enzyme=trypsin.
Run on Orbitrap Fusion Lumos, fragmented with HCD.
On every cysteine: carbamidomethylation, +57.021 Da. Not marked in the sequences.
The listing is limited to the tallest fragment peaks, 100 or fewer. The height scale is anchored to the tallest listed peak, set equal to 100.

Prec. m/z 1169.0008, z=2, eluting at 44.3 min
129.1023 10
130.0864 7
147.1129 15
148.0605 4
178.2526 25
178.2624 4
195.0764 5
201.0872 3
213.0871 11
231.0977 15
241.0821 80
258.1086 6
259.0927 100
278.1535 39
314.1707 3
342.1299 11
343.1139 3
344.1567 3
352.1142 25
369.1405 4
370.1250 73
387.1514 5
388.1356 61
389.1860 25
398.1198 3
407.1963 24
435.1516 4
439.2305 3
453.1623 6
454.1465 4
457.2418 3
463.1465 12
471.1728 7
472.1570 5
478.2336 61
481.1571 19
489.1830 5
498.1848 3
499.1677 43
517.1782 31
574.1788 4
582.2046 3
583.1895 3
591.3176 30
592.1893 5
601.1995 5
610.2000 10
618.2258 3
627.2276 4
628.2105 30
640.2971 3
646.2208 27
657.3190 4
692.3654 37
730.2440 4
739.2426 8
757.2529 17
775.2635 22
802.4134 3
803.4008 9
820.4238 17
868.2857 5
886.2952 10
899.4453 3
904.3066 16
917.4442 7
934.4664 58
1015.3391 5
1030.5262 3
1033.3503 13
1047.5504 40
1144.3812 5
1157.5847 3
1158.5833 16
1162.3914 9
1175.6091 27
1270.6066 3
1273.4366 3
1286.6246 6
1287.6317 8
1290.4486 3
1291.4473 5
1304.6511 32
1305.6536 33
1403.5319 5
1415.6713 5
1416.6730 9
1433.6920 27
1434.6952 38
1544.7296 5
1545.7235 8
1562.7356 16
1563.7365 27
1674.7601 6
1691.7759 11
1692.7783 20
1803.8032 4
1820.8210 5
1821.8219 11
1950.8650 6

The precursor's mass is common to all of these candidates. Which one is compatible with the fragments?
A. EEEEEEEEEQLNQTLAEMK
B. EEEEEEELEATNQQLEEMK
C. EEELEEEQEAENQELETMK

The answer is A, EEEEEEEEEQLNQTLAEMK. Matched b and y ions per candidate: 25 for A, 13 for B and 4 for C.

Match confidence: almost certain, 99%
Assignments:
y1-H2O: 129.1023
y1-NH3: 130.0864
y1: 147.1129
int(AE): 201.0872
a2: 231.0977
b2-H2O: 241.0821
int(EQ): 258.1086
b2: 259.0927
y2: 278.1535
int(LAE): 314.1707
int(NQT): 344.1567
int(EEQ-H2O): 369.1405
b3-H2O: 370.1250
int(EEQ): 387.1514
b3: 388.1356
y3-H2O: 389.1860
y3: 407.1963
int(LNQT): 457.2418
y4: 478.2336
a4: 489.1830
b4-H2O: 499.1677
b4: 517.1782
y5: 591.3176
a5: 618.2258
b5-H2O: 628.2105
b5: 646.2208
y6: 692.3654
b6-H2O: 757.2529
b6: 775.2635
y7-H2O: 802.4134
y7-NH3: 803.4008
y7: 820.4238
b7-H2O: 886.2952
b7: 904.3066
y8-NH3: 917.4442
y8: 934.4664
b8-H2O: 1015.3391
y9-NH3: 1030.5262
b8: 1033.3503
y9: 1047.5504
b9-H2O: 1144.3812
y10-NH3: 1158.5833
b9: 1162.3914
y10: 1175.6091
y11-NH3: 1287.6317
b10: 1290.4486
y11: 1304.6511
y11 isotope: 1305.6536
b11: 1403.5319
y12-NH3: 1416.6730
y12: 1433.6920
y12 isotope: 1434.6952
y13-H2O: 1544.7296
y13-NH3: 1545.7235
y13: 1562.7356
y13 isotope: 1563.7365
y14-NH3: 1674.7601
y14: 1691.7759
y14 isotope: 1692.7783
y15-NH3: 1803.8032
y15: 1820.8210